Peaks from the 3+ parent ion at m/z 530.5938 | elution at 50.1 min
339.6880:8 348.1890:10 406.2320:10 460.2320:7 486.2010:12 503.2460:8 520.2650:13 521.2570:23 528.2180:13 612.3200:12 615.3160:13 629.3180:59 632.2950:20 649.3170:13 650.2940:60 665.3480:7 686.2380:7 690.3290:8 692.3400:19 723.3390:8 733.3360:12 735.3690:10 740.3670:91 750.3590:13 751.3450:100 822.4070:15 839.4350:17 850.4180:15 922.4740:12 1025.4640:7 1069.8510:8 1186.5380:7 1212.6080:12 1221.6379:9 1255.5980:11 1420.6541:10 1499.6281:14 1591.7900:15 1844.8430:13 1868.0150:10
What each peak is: 406.2320 = y4 | 521.2570 = y5 | 650.2940 = y6 | 751.3450 = y7 | 850.4180 = y8 | 612.3200 = b5 | 740.3670 = b6 | 839.4350 = b7 | 503.2460 = y5-H2O | 632.2950 = y6-H2O | 733.3360 = y7-H2O | 723.3390 = b6-NH3 | 822.4070 = b7-NH3 | 922.4740 = b8-H2O | 528.2180 = int HFDQ
Call: VLHFDQVTEN(deam)TTGK, probability 0.90
Modified residues: deamidation on N10; Calculated monoisotopic mass: 1588.7733 Da; Backbone bonds with an ion: 6 of 13; Organism: Homo sapiens

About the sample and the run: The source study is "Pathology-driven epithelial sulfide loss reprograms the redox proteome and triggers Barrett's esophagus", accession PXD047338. The sample derives from Homo sapiens. The study examines protein persulfidation and total proteome changes in esophageal epithelium across healthy squamous, reflux-exposed (GERD) and metaplastic (Barrett's esophagus) tissue from patients. Experimental models altering hydrogen sulfide levels are also used. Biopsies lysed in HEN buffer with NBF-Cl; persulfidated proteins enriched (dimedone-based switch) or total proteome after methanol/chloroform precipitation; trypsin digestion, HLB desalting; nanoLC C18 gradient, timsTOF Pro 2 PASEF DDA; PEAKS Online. Recorded for this sample: material: esophageal biopsy. Proteins were subjected to digestion with trypsin. The data come from timsTOF Pro 2.